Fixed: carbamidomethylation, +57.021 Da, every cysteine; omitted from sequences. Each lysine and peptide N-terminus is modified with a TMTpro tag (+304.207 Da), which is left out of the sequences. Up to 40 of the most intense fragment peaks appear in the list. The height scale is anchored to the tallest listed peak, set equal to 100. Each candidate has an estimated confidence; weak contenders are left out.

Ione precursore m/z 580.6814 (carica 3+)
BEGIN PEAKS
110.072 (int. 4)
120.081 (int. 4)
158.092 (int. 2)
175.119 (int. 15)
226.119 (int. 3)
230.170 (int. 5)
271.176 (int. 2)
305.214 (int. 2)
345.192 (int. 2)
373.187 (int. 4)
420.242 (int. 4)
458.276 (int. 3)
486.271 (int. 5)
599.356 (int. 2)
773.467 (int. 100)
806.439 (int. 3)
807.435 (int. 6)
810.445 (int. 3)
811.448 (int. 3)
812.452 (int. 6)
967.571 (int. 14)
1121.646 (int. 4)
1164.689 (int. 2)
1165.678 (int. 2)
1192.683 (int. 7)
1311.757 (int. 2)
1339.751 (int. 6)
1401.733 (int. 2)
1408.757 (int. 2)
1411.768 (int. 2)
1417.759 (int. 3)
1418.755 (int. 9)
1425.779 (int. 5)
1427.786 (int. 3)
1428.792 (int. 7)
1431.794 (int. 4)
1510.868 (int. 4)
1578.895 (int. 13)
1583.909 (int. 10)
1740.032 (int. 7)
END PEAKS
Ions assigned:
mz,ion
175.119,y1+
773.467,y7+
420.242,b1+
967.571,b3+
1121.646,b5+
1192.683,b6+
1339.751,b7+
158.092,y1-NH3+
271.176,y2-NH3+
1164.689,a6+
1311.757,a7+
1740.032,p+
226.119,internal PGA
373.187,internal PGAF
486.271,internal PGAFL
599.356,internal PGAFLI
120.081,immonium F
305.214,tag ion
Proposed sequence: DKDPGAFLIR
Estimated confidence: 99%
Other possibilities: -
PTMs: only the fixed ones; Monoisotopic mass: 1739.0227 Da; Error: -0.2 ppm; Intensity explained: 65%; Cleavages seen: 6 of 9; Protein match: Tensin-2 (TNS2, Q63HR2); Location: 1156-1165; Species: Homo sapiens; Neutral mass: 1739.022 Da

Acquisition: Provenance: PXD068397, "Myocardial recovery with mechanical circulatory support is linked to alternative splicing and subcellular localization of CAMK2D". Sample from Homo sapiens. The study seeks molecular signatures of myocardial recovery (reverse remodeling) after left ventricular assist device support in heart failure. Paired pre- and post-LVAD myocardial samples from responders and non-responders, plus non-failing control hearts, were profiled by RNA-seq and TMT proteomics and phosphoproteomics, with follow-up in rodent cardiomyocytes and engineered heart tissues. Digestion of the proteins employed trypsin. The instrument was Q Exactive HF-X. Note that fragments of known charge are reported as if singly charged.